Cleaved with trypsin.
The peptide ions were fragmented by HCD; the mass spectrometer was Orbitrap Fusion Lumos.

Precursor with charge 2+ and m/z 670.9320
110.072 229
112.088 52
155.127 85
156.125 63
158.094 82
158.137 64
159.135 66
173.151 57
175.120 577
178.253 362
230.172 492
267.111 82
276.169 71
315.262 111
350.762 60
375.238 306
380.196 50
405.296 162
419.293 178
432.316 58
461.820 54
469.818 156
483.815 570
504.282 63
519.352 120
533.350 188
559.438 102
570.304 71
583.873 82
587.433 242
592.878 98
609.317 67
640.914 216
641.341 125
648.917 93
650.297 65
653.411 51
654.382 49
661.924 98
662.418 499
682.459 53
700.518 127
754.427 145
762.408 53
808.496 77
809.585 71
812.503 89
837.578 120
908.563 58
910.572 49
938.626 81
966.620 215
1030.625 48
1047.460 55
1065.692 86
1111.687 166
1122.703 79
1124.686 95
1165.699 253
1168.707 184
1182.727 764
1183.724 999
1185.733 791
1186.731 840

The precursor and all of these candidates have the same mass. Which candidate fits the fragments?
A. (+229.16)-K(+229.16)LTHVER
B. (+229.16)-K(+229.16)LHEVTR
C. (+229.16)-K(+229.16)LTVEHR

(+229.16)-K(+229.16)LHEVTR, listed as B. Matches (b and y ions) = 9 for A, 14 for B and 6 for C.

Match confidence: near certain
Peaks accounted for: 175.120: y1 | 483.815: b4++ | 662.418: precursor-NH3++ | 230.172: cleaved tag | 375.238: y3 | 587.433: b1 | 110.072: H immonium | 966.620: b4 | 533.350: b5++ | 754.427: y6 | 700.518: b2 | 641.341: y5 | 837.578: b3 | 559.438: a1 | 661.924: precursor-H2O++ | 1065.692: b5 | 158.094: y1-NH3 | 583.873: b6++ | 938.626: a4 | 276.169: y2 | 809.585: a3 | 504.282: y4 | 112.088: R-NH3 immonium | 380.196: internal LHE